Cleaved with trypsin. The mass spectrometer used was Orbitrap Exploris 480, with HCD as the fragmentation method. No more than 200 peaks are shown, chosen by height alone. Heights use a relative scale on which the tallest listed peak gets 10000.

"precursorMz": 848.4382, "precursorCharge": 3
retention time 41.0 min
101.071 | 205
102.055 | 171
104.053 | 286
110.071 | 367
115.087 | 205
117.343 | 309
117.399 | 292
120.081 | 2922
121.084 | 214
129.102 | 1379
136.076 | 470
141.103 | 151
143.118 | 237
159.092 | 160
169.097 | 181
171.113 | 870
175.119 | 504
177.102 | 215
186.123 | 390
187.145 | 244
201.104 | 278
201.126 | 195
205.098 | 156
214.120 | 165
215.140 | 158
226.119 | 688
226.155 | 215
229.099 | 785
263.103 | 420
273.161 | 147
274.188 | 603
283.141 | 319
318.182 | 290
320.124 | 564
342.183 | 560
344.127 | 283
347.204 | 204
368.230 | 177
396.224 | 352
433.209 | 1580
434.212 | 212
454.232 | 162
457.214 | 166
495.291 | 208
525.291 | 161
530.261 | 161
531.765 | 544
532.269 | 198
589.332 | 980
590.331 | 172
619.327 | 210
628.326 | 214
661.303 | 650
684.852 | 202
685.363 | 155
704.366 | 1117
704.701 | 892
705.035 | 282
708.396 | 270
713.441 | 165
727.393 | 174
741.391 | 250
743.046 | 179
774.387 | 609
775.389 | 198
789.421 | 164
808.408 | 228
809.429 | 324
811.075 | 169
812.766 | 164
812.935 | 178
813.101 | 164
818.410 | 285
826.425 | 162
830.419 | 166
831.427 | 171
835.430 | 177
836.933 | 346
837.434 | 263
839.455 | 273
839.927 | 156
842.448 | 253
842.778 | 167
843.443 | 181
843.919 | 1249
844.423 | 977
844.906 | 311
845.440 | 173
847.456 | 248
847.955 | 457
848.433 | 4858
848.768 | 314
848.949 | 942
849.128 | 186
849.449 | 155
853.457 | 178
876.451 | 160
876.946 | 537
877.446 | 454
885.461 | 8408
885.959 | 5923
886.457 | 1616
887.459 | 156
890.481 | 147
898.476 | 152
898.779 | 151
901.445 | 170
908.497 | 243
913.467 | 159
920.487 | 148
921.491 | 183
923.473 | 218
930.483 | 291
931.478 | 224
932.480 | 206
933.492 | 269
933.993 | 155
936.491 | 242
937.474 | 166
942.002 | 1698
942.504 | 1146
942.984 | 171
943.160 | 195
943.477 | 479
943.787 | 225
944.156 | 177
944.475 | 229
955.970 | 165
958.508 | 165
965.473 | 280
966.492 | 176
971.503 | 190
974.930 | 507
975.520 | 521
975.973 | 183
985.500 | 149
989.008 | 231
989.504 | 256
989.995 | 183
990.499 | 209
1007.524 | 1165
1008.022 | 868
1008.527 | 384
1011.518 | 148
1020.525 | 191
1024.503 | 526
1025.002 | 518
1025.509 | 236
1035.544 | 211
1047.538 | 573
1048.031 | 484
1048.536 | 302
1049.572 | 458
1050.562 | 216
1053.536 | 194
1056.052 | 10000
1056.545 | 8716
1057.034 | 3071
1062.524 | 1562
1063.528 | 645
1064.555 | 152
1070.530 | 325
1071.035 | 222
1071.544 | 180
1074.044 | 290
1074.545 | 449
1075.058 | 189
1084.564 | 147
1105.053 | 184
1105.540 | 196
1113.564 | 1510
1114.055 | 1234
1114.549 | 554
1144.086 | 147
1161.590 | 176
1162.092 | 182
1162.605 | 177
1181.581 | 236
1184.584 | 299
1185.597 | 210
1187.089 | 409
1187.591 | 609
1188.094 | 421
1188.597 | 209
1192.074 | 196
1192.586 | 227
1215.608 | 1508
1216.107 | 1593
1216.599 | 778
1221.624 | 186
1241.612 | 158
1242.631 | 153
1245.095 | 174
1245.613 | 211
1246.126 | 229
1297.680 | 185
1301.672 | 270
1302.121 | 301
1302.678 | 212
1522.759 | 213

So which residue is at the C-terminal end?
Arginine (R).

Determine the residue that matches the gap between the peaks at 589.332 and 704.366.
Measured gap 115.034 versus residue mass 115.027: a match to aspartate (D).

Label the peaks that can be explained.
102.055 immonium E, 104.053 immonium M, 110.071 immonium H, 120.081 immonium F, 121.084 immonium F M+1, 143.118 a2+, 171.113 b2+, 175.119 y1+, 177.102 internal GF-CO, 205.098 internal GF, 229.099 internal PM, 263.103 internal FD, 318.182 b3+, 320.124 internal GFD, 342.183 internal PML, 344.127 internal DPM, 347.204 y3+, 433.209 b4+, 434.212 b4+ M+1, 457.214 internal DPML, 530.261 b5+, 531.765 y9++, 532.269 y9++ M+1, 589.332 y5+, 590.331 y5+ M+1, 661.303 b6+, 684.852 b12++, 704.366 y6+, 708.396 internal PGFRHL, 741.391 b13++, 774.387 b7+, 775.389 b7+ M+1, 818.410 y7+, 836.933 y14++, 837.434 y14++ M+1, 848.433 prec+++, 848.768 prec+++ M+1, 876.451 y15-H2O++, 876.946 y15-NH3++, 877.446 y15-NH3++ M+1, 885.461 y15++, 885.959 y15++ M+1, 886.457 y15++ M+2, 933.492 y16-NH3++, 933.993 y16-NH3++ M+1, 942.002 y16++, 942.504 y16++ M+1, 965.473 y8+, 1007.524 y17++, 1008.022 y17++ M+1, 1008.527 y17++ M+2, 1047.538 y18-NH3++, 1048.031 y18-NH3++ M+1, 1048.536 y18-NH3++ M+2, 1056.052 y18++, 1056.545 y18++ M+1, 1062.524 y9+, 1063.528 y9+ M+1, 1105.053 y19-NH3++, 1113.564 y19++, 1187.089 y20++, 1187.591 y20++ M+1, 1188.094 y20++ M+2, 1188.597 y20++ M+3, 1215.608 y21++, 1216.107 y21++ M+1, 1216.599 y21++ M+2

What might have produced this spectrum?
1. IGFDPMLPGFRHLPFNDLETAR | 0.99

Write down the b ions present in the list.
b2, b3, b4, b5, b6, b7, b12 and b13.

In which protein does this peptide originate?
Acetylornithine and succinylornithine aminotransferase (Amuc_0872, B2UQH0), residues 158 to 179.

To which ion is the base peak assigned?
Peak at m/z 1056.052, assigned y18++: the last 18 residues (PMLPGFRHLPFNDLETAR), charge 2+.